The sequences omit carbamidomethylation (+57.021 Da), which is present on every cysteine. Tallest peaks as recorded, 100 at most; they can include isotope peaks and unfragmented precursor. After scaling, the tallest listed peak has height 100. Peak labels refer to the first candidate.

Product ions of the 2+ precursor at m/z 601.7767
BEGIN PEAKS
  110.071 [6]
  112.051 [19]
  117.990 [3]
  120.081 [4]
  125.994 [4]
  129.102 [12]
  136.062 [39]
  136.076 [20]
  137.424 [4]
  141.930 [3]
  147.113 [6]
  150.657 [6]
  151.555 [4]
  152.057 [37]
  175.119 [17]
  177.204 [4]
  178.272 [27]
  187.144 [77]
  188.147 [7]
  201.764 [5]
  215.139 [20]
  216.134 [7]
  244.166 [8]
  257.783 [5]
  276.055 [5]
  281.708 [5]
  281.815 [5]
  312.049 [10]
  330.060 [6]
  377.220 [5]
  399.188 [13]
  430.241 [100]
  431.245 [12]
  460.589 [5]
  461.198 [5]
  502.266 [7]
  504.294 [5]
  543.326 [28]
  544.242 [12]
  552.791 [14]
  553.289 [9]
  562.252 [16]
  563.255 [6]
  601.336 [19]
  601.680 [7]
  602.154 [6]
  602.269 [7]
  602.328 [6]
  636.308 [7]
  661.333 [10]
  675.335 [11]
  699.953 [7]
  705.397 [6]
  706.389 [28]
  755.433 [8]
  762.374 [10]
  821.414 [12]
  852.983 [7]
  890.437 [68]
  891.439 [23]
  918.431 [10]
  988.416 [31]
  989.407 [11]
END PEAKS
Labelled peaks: 136.076 (immonium Y) | 175.119 (y1+) | 187.144 (a2+) | 188.147 (a2+ isotope) | 215.139 (b2+) | 399.188 (b4-H3PO4+) | 430.241 (y4+) | 431.245 (y4+ isotope) | 502.266 (y9-H3PO4++) | 543.326 (y5+) | 552.791 (parent-H3PO4++) | 553.289 (parent-H3PO4++ isotope) | 562.252 (b5-H3PO4+) | 563.255 (b5-H3PO4+ isotope) | 675.335 (b6-H3PO4+) | 706.389 (y6+) | 821.414 (y7+) | 890.437 (y8-H3PO4+) | 891.439 (y8-H3PO4+ isotope) | 988.416 (y8+) | 989.407 (y8+ isotope)
Interpretation: TIS(+79.97)DYIPSAR, 99%
Modified residues: phosphorylation on S3; Molecular formula: C49H80N13O20P; Precursor mass error: +0.7 ppm; Residues whose order the peaks leave open: T1-I2, P7-A9

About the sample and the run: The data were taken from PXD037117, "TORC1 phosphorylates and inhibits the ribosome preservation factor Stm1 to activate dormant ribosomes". Species listed for the study: Saccharomyces cerevisiae and Homo sapiens. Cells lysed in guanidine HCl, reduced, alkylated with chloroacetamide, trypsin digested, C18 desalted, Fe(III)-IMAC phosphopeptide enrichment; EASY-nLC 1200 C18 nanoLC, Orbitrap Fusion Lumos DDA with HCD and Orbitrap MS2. Recorded for this sample: extract: phosphopeptides (Fe(III)-IMAC enrichment). Source instrument: Orbitrap Fusion Lumos.